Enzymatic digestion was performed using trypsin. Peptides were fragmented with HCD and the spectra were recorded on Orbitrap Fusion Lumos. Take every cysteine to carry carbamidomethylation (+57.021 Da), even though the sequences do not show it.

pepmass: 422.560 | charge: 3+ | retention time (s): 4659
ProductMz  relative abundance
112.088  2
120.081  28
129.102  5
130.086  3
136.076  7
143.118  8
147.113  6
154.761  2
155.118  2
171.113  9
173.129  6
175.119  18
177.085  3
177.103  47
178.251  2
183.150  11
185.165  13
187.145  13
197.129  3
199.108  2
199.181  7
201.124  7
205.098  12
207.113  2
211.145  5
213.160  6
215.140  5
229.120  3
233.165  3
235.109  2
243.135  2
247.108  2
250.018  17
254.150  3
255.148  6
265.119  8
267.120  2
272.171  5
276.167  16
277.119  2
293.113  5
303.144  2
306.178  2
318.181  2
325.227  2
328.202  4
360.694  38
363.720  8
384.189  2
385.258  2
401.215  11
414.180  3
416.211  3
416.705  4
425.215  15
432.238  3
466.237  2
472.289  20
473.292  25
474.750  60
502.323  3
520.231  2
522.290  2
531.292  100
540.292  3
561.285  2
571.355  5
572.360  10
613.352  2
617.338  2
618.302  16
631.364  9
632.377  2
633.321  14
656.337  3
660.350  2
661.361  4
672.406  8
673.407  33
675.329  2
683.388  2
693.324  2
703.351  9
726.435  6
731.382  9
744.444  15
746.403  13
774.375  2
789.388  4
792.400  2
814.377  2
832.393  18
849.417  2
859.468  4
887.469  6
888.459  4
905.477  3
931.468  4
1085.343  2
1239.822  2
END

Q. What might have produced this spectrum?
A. GFLVEYRPER (prob. 0.99)

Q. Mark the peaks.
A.
531.292 → y(8)^2
474.750 → y(7)^2
177.103 → a(2)
360.694 → y(5)^2
120.081 → immonium F
175.119 → y(1)
832.393 → y(6)-NH3
425.215 → y(6)^2
185.165 → LV-CO internal
205.098 → b(2)
401.215 → y(3)
703.351 → y(5)-NH3
265.119 → EY-CO internal
201.124 → VE-CO internal
136.076 → immonium Y
213.160 → LV internal
293.113 → EY internal
931.468 → y(7)-NH3
416.705 → y(6)-NH3^2
416.211 → y(6)-H2O^2
229.120 → VE internal
540.292 → y(4)-NH3
466.237 → y(7)-NH3^2
849.417 → y(6)
384.189 → y(3)-NH3
522.290 → y(8)-H2O^2
318.181 → b(3)
112.088 → immonium R-NH3

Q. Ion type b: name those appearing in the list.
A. b2 and b3.